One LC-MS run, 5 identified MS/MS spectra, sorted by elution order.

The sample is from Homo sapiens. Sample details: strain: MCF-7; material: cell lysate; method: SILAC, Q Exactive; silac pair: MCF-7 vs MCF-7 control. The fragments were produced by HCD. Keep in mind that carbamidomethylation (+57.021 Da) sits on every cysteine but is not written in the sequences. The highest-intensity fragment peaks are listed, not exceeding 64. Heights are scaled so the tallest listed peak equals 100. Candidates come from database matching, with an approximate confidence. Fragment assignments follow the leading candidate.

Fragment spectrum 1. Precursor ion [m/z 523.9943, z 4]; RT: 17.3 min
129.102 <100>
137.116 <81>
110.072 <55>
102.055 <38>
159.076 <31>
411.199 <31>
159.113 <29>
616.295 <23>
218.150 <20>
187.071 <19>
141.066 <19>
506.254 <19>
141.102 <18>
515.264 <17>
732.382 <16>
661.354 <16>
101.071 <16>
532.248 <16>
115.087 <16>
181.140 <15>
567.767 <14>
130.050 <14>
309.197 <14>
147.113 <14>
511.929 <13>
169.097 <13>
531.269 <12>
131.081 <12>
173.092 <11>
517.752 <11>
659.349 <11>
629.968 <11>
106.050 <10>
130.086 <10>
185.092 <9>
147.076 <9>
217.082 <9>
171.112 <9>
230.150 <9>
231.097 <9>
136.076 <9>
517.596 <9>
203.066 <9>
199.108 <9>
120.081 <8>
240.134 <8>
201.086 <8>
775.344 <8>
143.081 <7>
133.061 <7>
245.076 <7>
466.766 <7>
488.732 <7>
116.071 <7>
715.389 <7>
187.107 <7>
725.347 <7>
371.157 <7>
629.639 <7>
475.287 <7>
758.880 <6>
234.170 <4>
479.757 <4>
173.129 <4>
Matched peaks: 147.113: y1 +K, 218.150: y2 +A, 475.287: y4 +KE, 661.354: y6 +GE, 732.382: y7 +A, 488.732: y9^2 +DE, 532.248: y10^2 +S, 567.767: y11^2 +A, 616.295: y12^2 +P, 411.199: y12^3, 187.071: b2 +GE, 775.344: b7, 129.102: y1-18, 130.086: y1-17, 159.076: a2, 371.157: int. PASD, 102.055: immonium E
Call: GETKTEESPASDEAGEKEAK [0.99]
Bonds covered: 11 of 19 | Organism: Homo sapiens

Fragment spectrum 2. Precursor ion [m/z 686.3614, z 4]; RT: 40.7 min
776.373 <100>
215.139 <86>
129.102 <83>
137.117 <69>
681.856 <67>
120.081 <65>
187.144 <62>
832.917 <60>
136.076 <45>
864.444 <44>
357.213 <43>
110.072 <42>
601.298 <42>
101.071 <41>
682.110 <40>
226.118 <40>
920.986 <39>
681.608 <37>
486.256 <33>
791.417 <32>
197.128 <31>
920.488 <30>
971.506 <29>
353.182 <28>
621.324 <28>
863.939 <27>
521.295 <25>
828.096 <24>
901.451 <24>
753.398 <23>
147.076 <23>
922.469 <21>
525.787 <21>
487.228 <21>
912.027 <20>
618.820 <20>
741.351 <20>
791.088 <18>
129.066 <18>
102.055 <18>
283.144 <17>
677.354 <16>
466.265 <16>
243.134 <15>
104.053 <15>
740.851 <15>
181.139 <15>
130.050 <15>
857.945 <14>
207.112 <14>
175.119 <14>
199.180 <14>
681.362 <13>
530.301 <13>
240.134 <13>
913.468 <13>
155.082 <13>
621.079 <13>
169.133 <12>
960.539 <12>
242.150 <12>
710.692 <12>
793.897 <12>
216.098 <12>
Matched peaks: 175.119: y1 +R, 525.787: y8^2, 618.820: y10^2 +AD, 740.851: y12^2 +ED, 776.373: y13^2 +A, 832.917: y14^2 +I, 901.451: y15^2 +H, 601.298: y15^3, 710.692: y18^3 +EAK, 791.088: y20^3 +LK, 243.134: b2 +EI, 753.398: b13^2, 353.182: b3-18, 466.265: b4-18, 530.301: b9-18^2, 102.055: a1, 215.139: a2, 681.608: parent-18^4, 681.856: parent-17^4, 101.071: immonium Q, 110.072: immonium H, 136.076: immonium Y, 682.110: parent-17^4+i, 741.351: y12^2+i, 791.417: y20^3+i
Call: EIQLKEAKHIAEDADRKYEEVAR picked at isotope +1 [0.90]
Bonds covered: 10 of 22 | Organism: Homo sapiens

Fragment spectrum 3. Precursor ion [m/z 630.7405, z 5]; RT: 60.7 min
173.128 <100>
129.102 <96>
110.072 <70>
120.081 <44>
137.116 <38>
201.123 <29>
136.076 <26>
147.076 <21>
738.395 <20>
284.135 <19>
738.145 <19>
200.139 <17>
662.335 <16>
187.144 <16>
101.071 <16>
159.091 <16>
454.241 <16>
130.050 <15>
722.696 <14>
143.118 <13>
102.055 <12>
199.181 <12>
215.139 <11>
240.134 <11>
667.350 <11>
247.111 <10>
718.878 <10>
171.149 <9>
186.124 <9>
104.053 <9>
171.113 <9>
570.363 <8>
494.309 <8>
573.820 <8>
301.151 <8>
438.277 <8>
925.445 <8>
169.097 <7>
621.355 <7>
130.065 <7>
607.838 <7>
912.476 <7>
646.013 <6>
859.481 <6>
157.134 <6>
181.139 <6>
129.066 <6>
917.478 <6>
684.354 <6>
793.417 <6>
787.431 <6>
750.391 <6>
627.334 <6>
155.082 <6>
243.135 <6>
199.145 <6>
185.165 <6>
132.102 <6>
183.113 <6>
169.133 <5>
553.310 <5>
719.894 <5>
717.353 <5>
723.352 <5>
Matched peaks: 147.076: y1 +Q, 284.135: y2 +H, 454.241: y4 +GL, 553.310: y5 +V, 667.350: y6 +N, 925.445: y8 +EE, 662.335: y12^2, 718.878: y13^2 +L, 646.013: y17^3, 684.354: y18^3 +D, 722.696: y19^3 +D, 917.478: y24^3, 201.123: b2 +TV, 607.838: b11^2, 793.417: b14^2 +LEE, 129.066: y1-18, 130.050: y1-17, 183.113: b2-18, 719.894: b13-18^2, 173.128: a2, 627.334: parent-17^5, 143.118: int. VA-28, 171.113: int. VA, 187.144: int. TI-28, 200.139: int. AK, 215.139: int. TI, 243.135: int. LE, 101.071: immonium Q, 102.055: immonium E, 110.072: immonium H
Call: TVAKLEKTIDDLEEKLAQAKEENVGLHQ [0.99]
Bonds covered: 14 of 27 | Organism: Homo sapiens

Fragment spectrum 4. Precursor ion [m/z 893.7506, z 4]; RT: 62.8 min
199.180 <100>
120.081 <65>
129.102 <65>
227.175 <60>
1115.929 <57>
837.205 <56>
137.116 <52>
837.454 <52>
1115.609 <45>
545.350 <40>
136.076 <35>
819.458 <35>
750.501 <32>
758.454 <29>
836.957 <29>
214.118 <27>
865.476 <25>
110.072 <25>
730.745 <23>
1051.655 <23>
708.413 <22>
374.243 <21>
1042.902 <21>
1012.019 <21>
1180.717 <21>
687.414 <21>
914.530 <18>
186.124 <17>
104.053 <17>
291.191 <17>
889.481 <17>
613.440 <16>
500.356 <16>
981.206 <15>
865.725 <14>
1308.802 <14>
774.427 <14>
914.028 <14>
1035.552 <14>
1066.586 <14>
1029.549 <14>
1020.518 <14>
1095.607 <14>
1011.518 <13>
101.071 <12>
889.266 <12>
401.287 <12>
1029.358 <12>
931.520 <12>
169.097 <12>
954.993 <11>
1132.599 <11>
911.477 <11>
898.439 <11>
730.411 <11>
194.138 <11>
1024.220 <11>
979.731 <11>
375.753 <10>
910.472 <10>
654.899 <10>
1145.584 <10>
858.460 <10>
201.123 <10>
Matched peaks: 401.287: y3 +LRL, 500.356: y4 +V, 613.440: y5 +L, 750.501: y6 +H, 375.753: y6^2, 1051.655: y9 +STL, 1180.717: y10 +E, 1308.802: y11 +K, 654.899: y11^2, 914.028: y15^2, 819.458: y21^3, 981.206: y25^3, 1042.902: y27^3 +GK, 1066.586: y28^3 +A, 836.957: y29^4 +F, 227.175: b2 +LI, 374.243: b3 +F, 758.454: b7, 1115.609: b10 +LED, 1011.518: b18^2, 199.180: a2, 186.124: int. GK, 201.123: int. LS, 101.071: immonium Q, 110.072: immonium H, 120.081: immonium F, 136.076: immonium Y, 837.205: y29^4+i, 837.454: y29^4+2i, 914.530: y15^2+i, 1012.019: b18^2+i
Call: LIFAGKQLEDGRTLSDYNIQKESTLHLVLRL picked at isotope +1 [0.90]
Bonds covered: 15 of 30

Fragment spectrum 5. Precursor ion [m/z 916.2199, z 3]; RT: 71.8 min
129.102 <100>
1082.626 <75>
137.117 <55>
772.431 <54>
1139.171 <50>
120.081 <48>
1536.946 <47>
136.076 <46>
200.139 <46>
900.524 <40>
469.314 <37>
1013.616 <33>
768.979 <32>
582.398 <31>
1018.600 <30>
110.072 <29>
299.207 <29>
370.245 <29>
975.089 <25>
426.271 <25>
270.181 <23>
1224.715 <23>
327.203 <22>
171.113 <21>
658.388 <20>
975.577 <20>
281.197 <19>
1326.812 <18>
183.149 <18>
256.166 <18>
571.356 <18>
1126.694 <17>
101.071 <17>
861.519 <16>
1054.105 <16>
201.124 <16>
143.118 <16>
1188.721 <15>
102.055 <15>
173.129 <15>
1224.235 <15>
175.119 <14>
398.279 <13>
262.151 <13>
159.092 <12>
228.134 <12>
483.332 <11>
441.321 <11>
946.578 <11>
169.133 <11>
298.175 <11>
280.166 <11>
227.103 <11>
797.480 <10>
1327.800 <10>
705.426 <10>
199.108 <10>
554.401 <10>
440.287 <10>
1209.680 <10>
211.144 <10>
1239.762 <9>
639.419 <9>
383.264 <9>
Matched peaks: 175.119: y1 +R, 262.151: y2 +S, 571.356: y5 +PLV, 658.388: y6 +S, 772.431: y7 +N, 900.524: y8 +K, 1013.616: y9 +L, 1126.694: y10 +L, 1326.812: y12 +SL, 1536.946: y14 +PL, 768.979: y14^2, 861.519: y16^2 +GQ, 946.578: y18^2 +GI, 975.089: y19^2 +G, 1018.600: y20^2 +S, 1054.105: y21^2 +A, 1082.626: y22^2 +G, 1139.171: y23^2 +L, 200.139: b2 +AK, 299.207: b3 +V, 370.245: b4 +A, 469.314: b5 +V, 582.398: b6 +L, 639.419: b7 +G, 797.480: b9 +AS, 281.197: b3-18, 441.321: a5, 554.401: a6, 143.118: int. VA-28, 171.113: int. VA, 173.129: int. LS-28, 183.149: int. PL-28, 201.124: int. LS, 211.144: int. PL, 228.134: int. GGI, 270.181: int. VAV, 280.166: int. PLS-18, 298.175: int. PLS, 383.264: int. VAVL, 398.279: int. KVAV, 101.071: immonium Q
Call: AKVAVLGASGGIGQPLSLLLKNSPLVSR picked at isotope +1 [0.90]
Bonds covered: 20 of 27 | Organism: Homo sapiens